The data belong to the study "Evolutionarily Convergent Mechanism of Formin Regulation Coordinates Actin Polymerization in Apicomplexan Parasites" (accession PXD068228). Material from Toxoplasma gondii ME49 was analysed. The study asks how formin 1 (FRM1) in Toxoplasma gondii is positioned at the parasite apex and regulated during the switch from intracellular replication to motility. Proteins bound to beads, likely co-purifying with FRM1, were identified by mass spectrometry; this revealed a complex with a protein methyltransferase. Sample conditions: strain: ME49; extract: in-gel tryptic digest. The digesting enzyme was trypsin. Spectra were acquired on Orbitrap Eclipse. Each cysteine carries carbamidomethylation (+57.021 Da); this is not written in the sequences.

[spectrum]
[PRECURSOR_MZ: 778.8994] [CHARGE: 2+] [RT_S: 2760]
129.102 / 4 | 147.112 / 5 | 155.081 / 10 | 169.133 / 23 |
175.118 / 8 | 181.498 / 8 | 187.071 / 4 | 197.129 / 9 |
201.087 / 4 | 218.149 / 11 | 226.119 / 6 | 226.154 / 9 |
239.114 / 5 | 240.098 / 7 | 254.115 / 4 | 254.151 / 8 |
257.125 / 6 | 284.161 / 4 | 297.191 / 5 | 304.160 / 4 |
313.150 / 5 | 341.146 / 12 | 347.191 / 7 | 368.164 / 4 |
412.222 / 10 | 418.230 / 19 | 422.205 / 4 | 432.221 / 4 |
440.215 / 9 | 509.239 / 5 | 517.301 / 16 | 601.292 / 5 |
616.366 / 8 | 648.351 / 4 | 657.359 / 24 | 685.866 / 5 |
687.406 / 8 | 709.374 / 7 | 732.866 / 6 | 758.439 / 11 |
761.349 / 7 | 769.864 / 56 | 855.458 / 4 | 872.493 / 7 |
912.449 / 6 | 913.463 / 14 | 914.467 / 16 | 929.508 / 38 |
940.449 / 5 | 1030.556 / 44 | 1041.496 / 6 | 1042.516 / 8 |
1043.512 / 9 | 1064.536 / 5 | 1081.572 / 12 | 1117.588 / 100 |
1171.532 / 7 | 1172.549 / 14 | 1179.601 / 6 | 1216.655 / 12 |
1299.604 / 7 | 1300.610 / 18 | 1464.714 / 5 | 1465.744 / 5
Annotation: 147.112 is y1 +K, 218.149 is y2 +A, 347.191 is y3 +E, 418.230 is y4 +A, 517.301 is y5 +V, 616.366 is y6 +V, 687.406 is y7 +A, 758.439 is y8 +A, 872.493 is y9 +N, 929.508 is y10 +G, 1030.556 is y11 +T, 1117.588 is y12 +S, 1216.655 is y13 +V, 657.359 is y14++ +P, 685.866 is y15++ +G, 187.071 is b2 +DA, 341.146 is b4 +GP, 440.215 is b5 +V, 129.102 is y1-H2O, 855.458 is y9-NH3, 648.351 is y14-H2O++, 422.205 is b5-H2O, 509.239 is b6-H2O, 313.150 is a4, 412.222 is a5, 155.081 is internal-GP, 169.133 is internal-PV-CO, 197.129 is internal-PV, 201.087 is internal-AE, 226.119 is internal-AGP, 254.151 is internal-GPV, 257.125 is internal-NAA, 284.161 is internal-PVS
Assignment: DAGPVSTGNAAVVAEAK [firm, 99%]
Modifications: none | Formula: C65H109N19O25 | Monoisotopic mass: 1555.7842 Da | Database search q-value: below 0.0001 | From protein: CBF/Mak21 family protein (TGME49_319658, A0A125YPA7) | Taxon: Toxoplasma gondii